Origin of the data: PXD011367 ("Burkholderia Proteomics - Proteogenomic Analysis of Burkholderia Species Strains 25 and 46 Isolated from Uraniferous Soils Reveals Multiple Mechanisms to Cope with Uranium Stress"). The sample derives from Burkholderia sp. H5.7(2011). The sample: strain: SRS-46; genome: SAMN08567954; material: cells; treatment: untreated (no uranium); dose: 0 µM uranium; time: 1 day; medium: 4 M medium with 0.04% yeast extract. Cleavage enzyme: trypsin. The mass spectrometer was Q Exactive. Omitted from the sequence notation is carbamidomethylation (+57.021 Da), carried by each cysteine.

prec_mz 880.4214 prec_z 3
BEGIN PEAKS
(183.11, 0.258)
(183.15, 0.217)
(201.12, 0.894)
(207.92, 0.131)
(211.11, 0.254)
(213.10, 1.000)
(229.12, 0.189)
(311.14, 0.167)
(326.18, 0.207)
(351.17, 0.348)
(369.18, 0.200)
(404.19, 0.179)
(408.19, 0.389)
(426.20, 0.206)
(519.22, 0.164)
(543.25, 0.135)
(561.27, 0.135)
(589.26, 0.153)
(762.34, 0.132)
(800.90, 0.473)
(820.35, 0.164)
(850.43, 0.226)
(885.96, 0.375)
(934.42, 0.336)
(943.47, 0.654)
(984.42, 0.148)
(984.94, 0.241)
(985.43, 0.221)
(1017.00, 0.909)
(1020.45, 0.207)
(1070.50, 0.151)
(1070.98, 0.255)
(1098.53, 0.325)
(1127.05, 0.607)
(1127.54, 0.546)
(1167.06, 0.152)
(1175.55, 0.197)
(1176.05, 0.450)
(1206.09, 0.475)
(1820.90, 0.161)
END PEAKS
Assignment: EVGTGYFDAVTQTVEREASTTALHG
Assignment confidence: very likely
Mods: none; Calculated mass: 2638.2511 Da; Mass error: -3.3 ppm; Explained intensity: 58%; Bond coverage: 10 of 24; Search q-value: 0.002; Neutral mass: 2638.242 Da
Fragment ions:
213.10  y2
326.18  y3
800.90  y15^2
850.43  y16^2
885.96  y17^2
943.47  y18^2
1017.00  y19^2
1098.53  y20^2
1127.05  y21^2
1206.09  y23^2
229.12  b2
211.11  b2-H2O
369.18  b4-H2O
426.20  b5-H2O
589.26  b6-H2O
201.12  a2
311.14  int. YF